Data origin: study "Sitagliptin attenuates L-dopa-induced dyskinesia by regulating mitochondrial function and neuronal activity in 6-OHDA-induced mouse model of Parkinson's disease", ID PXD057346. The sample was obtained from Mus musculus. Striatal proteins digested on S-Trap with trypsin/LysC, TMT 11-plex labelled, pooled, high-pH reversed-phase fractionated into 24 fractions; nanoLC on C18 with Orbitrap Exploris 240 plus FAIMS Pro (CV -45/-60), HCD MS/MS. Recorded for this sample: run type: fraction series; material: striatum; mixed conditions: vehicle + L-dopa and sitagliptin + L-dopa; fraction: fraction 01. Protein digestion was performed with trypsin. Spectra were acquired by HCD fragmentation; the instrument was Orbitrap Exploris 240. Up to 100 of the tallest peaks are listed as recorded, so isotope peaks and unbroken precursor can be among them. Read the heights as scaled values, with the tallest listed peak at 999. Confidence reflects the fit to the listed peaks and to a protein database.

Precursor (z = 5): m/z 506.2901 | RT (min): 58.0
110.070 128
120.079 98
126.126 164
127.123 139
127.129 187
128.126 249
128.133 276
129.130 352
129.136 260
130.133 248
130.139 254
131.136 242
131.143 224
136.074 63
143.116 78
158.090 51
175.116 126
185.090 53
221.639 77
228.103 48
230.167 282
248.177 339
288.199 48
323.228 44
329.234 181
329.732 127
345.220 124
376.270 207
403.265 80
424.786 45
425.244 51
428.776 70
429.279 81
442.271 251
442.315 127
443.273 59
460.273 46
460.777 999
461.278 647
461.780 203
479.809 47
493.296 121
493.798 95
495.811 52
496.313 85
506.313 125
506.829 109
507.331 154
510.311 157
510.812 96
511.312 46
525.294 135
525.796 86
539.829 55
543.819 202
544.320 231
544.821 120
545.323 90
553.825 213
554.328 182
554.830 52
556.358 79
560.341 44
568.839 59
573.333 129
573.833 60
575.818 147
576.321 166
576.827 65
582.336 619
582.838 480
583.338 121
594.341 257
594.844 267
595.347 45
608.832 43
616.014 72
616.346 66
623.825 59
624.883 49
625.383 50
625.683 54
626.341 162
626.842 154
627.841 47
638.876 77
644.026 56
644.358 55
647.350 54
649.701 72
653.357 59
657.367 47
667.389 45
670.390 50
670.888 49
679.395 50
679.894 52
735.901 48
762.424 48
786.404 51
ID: (tmt)-AK(tmt)FDVSGLTTEQM(ox)LRK(tmt)
Confidence: 0.98
Modifications: a TMT 6/10/11-plex tag on the N-terminus, a TMT 6/10/11-plex tag on K2, oxidation on M13 and a TMT 6/10/11-plex tag on K16
Monoisotopic mass: 2526.4448 Da
Precursor error: -12.1 ppm
Intensity explained: 70%
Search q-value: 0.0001
Protein match: Exopolyphosphatase PRUNE1 (Prune1, Q8BIW1)
Precursor neutral mass: 2526.414 Da
Fragment assignments: 460.78 -> b4(2+); 461.28 -> b4(2+) M+1; 582.34 -> b7(2+); 582.84 -> b7(2+) M+1; 129.13 -> reporter; 230.17 -> intact tag; 128.13 -> reporter; 594.84 -> y8-64(2+) M+1; 129.14 -> reporter; 594.34 -> y8-64(2+); 130.14 -> reporter; 128.13 -> reporter; 130.13 -> reporter; 131.14 -> reporter; 544.32 -> y7-64(2+) M+1; 131.14 -> reporter; 553.83 -> b6(2+); 376.27 -> y1; 461.78 -> b4(2+) M+2; 543.82 -> y7-64(2+); 127.13 -> reporter; 554.33 -> b6(2+) M+1; 576.32 -> y7(2+) M+1; 126.13 -> reporter; 626.34 -> y8(2+); 510.31 -> b5(2+); 626.84 -> y8(2+) M+1; 575.82 -> y7(2+); 127.12 -> reporter; 525.29 -> y6(2+); 573.33 -> b7-18(2+); 493.30 -> y6-64(2+); 583.34 -> b7(2+) M+2; 544.82 -> y7-64(2+) M+2; 120.08 -> immonium F; 510.81 -> b5(2+) M+1; 493.80 -> y6-64(2+) M+1; 545.32 -> y7-64(2+) M+3; 525.80 -> y6(2+) M+1; 403.27 -> b3(2+); 638.88 -> b8(2+); 576.83 -> y7(2+) M+2; 573.83 -> b7-18(2+) M+1; 554.83 -> b6(2+) M+2; 511.31 -> b5(2+) M+2; 595.35 -> y8-64(2+) M+2; 323.23 -> y3(2+)